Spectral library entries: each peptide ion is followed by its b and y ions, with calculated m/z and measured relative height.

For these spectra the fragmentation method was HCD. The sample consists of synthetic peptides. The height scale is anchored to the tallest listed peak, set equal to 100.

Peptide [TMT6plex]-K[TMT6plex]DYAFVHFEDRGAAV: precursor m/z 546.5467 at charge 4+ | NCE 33
118.086 | 7.0 y1
189.123 | 3.0 y2
294.218 | 2.0 b1(2+)
351.731 | 15.0 b2(2+)
432.714 | 2.0 y8(2+)
433.263 | 4.0 b3(2+)
440.589 | 16.0 b7(3+)
468.781 | 24.0 b4(2+)
473.283 | 5.0 y5
489.611 | 2.0 b8(3+)
501.244 | 24.0 y9(2+)
532.626 | 4.0 b9(3+)
542.316 | 98.0 b5(2+)
570.968 | 3.0 b10(3+)
588.310 | 10.0 y6
591.850 | 100.0 b6(2+)
642.009 | 1.0 b12(3+)
660.379 | 11.0 b7(2+)
665.688 | 9.0 b13(3+)
689.367 | 11.0 b14(3+)
717.353 | 25.0 y7
798.435 | 1.0 b9(2+)
864.421 | 49.0 y8
936.555 | 1.0 b4
1001.480 | 8.0 y9
1083.624 | 2.0 b5
1182.692 | 2.0 b6

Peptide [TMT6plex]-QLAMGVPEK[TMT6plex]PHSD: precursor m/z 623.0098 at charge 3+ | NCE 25
358.136 | 4.0 y3
358.229 | 2.0 b1
406.727 | 7.0 y5(2+)
455.188 | 37.0 y4
471.313 | 2.0 b2
519.775 | 99.0 y7(2+)
542.350 | 10.0 b3
597.819 | 2.0 y9(2+)
663.340 | 2.0 y10(2+)
673.390 | 5.0 b4
706.920 | 100.0 b9(2+)
730.412 | 45.0 b5
755.447 | 3.0 b10(2+)
823.976 | 2.0 b11(2+)
829.480 | 44.0 b6
1038.542 | 33.0 y7
1055.576 | 3.0 b8

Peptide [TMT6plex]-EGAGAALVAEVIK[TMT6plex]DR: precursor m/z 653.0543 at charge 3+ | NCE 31
175.119 | 52.0 y1
290.146 | 2.0 y2
324.206 | 1.0 y3(2+)
359.213 | 8.0 b1
380.748 | 2.0 y4(2+)
416.234 | 2.0 b2
430.282 | 23.0 y5(2+)
487.271 | 3.0 b3
494.803 | 3.0 y6(2+)
530.322 | 5.0 y7(2+)
544.293 | 2.0 b4
579.856 | 6.0 y8(2+)
615.330 | 8.0 b5
636.398 | 4.0 y9(2+)
671.916 | 2.0 y10(2+)
686.367 | 27.0 b6
707.435 | 2.0 y11(2+)
735.946 | 5.0 y12(2+)
760.488 | 8.0 y4
771.464 | 4.0 y13(2+)
799.451 | 27.0 b7
799.975 | 19.0 y14(2+)
834.508 | 4.0 b13(2+)
859.556 | 6.0 y5
892.022 | 100.0 b14(2+)
898.520 | 9.0 b8
969.557 | 5.0 b9
988.599 | 9.0 y6
1059.636 | 16.0 y7
1098.599 | 11.0 b10
1158.704 | 6.0 y8
1197.668 | 2.0 b11
1271.788 | 2.0 y9
1342.826 | 1.0 y10

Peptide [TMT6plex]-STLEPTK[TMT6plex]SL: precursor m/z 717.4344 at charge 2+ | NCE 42
219.134 | 1.0 y2
317.202 | 69.0 b1
387.750 | 1.0 y5(2+)
418.250 | 94.0 b2
531.334 | 59.0 b3
576.392 | 24.0 y3
608.371 | 10.0 b7(2+)
651.887 | 5.0 b8(2+)
660.377 | 100.0 b4
677.440 | 11.0 y4
757.429 | 6.0 b5
774.492 | 89.0 y5
858.477 | 6.0 b6
903.535 | 14.0 y6
1016.619 | 6.0 y7
1117.667 | 6.0 y8

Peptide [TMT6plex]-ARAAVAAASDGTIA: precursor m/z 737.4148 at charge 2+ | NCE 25
203.139 | 10.0 y2
304.187 | 1.0 y3
361.208 | 2.0 y4
420.766 | 2.0 b7(2+)
456.285 | 4.0 b8(2+)
499.801 | 3.0 b9(2+)
557.314 | 57.0 b10(2+)
563.267 | 2.0 y6
585.825 | 10.0 b11(2+)
636.349 | 100.0 b12(2+)
692.891 | 100.0 b13(2+)
698.451 | 3.0 b5
769.488 | 3.0 b6
840.525 | 5.0 b7
911.562 | 5.0 b8
998.594 | 3.0 b9
1113.621 | 5.0 b10
1170.643 | 2.0 b11
1271.691 | 10.0 b12

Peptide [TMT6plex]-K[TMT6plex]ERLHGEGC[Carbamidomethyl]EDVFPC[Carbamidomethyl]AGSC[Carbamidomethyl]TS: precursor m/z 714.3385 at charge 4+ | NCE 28
106.050 | 2.6 y1
207.098 | 12.8 y2
367.128 | 9.0 y3
509.282 | 1.3 b9(3+)
511.182 | 2.6 y5
552.296 | 3.8 b10(3+)
582.219 | 3.8 y6
590.638 | 84.6 b11(3+)
623.661 | 100.0 b12(3+)
654.893 | 2.6 b7(2+)
672.684 | 80.8 b13(3+)
705.035 | 3.8 b14(3+)
758.378 | 10.3 b15(3+)
782.057 | 6.4 b16(3+)
801.065 | 7.7 b17(3+)
827.940 | 2.6 b10(2+)
830.075 | 7.7 b18(3+)
839.302 | 21.8 y8
885.454 | 26.9 b11(2+)
934.988 | 43.6 b12(2+)
986.371 | 2.6 y9
1008.522 | 43.6 b13(2+)

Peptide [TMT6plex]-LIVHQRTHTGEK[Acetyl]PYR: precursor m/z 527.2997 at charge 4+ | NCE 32
175.119 | 14.0 y1
218.121 | 13.0 y3(2+)
303.174 | 10.0 y4(2+)
338.182 | 5.0 y2
343.254 | 9.0 b1
346.736 | 9.0 b4(2+)
367.695 | 3.0 y5(2+)
396.206 | 4.0 y6(2+)
405.582 | 16.0 b8(3+)
410.766 | 3.0 b5(2+)
435.235 | 100.0 y3
439.265 | 16.0 b9(3+)
446.730 | 27.0 y7(2+)
456.338 | 26.0 b2
458.272 | 17.0 b10(3+)
488.816 | 3.0 b6(2+)
501.286 | 27.0 b11(3+)
517.931 | 17.0 y12(3+)
539.340 | 7.0 b7(2+)
555.407 | 30.0 b3
557.988 | 43.0 b12(3+)
588.648 | 4.0 y14(3+)
605.341 | 33.0 y4
607.870 | 78.0 b8(2+)
643.834 | 7.0 y10(2+)
644.693 | 6.0 b14(3+)
658.393 | 3.0 b9(2+)
686.904 | 5.0 b10(2+)
692.466 | 2.0 b4
707.863 | 35.0 y11(2+)
734.383 | 17.0 y5
751.425 | 22.0 b11(2+)
776.392 | 16.0 y12(2+)
791.405 | 32.0 y6
836.478 | 8.0 b12(2+)
892.452 | 8.0 y7

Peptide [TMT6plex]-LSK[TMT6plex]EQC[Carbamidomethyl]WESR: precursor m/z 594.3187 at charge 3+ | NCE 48
175.119 | 65.0 y1
262.151 | 100.0 y2
343.254 | 29.0 b1
391.194 | 10.0 y3
394.276 | 19.0 b3(2+)
430.286 | 14.0 b2
458.797 | 35.0 b4(2+)
522.826 | 29.0 b5(2+)
577.273 | 10.0 y4
602.842 | 14.0 b6(2+)
737.304 | 9.0 y5
865.362 | 13.0 y6
994.405 | 3.0 y7

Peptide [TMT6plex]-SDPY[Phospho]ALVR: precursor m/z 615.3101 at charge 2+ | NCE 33
175.119 | 39.0 y1
274.187 | 8.0 y2
317.202 | 8.0 b1
387.271 | 1.0 y3
432.229 | 100.0 b2
458.309 | 1.0 y4
529.282 | 1.0 b3
772.312 | 2.0 b4
798.391 | 42.0 y6
843.349 | 6.0 b5
913.418 | 2.0 y7
956.433 | 7.0 b6
1055.501 | 4.0 b7

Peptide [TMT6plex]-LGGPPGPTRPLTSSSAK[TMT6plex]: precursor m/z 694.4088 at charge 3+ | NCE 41
343.254 | 44.0 b1
376.276 | 40.0 y1
400.276 | 39.0 b2
405.232 | 1.0 y6(2+)
447.313 | 20.0 y2
457.297 | 100.0 b3
510.300 | 3.0 y8(2+)
531.817 | 12.0 b9(2+)
534.345 | 18.0 y3
554.350 | 22.0 b4
580.343 | 4.0 b10(2+)
588.351 | 2.0 y9(2+)
621.377 | 19.0 y4
636.885 | 1.0 b11(2+)
687.401 | 6.0 y11(2+)
708.424 | 69.0 b6
715.912 | 3.0 y12(2+)
730.925 | 2.0 b13(2+)
764.438 | 8.0 y13(2+)
774.441 | 3.0 b14(2+)
809.457 | 23.0 y6
812.965 | 12.0 y14(2+)
817.957 | 3.0 b15(2+)
841.475 | 7.0 y15(2+)
853.475 | 2.0 b16(2+)
869.986 | 20.0 y16(2+)
906.525 | 6.0 b8
922.541 | 5.0 y7
1019.593 | 32.0 y8
1159.678 | 2.0 b10
1373.795 | 2.0 y11
1527.869 | 3.0 y13